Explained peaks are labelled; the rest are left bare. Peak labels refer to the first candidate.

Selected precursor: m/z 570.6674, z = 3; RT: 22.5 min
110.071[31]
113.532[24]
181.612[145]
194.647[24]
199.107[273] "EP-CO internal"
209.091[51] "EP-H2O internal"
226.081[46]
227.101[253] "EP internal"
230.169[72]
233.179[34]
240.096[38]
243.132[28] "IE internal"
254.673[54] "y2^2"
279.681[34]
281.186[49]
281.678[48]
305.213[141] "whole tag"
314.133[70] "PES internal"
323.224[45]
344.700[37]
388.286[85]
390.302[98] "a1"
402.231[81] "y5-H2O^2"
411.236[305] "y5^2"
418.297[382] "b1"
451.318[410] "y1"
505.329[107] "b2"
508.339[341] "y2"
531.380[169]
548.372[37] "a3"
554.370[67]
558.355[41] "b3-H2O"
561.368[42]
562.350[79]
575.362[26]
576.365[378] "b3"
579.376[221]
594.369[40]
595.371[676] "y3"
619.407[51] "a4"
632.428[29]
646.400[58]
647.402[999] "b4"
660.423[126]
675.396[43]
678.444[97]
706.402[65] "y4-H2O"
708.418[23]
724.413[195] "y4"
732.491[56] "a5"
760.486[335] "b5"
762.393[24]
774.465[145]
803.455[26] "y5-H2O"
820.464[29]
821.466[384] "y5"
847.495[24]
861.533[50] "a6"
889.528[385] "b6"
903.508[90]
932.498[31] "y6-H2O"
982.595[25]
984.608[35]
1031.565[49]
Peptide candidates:
1. (+304.21)-ISAAIEPESGK(+304.21) - 99%
Modified residues: a TMTpro tag on the N-terminus and a TMTpro tag on K11
Calculated mass: 1708.9856 Da
Mass error: -3.1 ppm
Bonds covered: 10 of 10
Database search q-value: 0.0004
Source protein: Splicing regulatory glutamine/lysine-rich protein 1 (SREK1, Q8WXA9)
Taxon: Homo sapiens
Observed mass: 1708.980 Da

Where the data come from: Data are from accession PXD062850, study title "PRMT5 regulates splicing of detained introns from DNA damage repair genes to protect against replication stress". Sample: Homo sapiens. Conditions of this sample: material: Merkel cell carcinoma cells. The sample was digested using trypsin. Setup: Orbitrap Eclipse, HCD.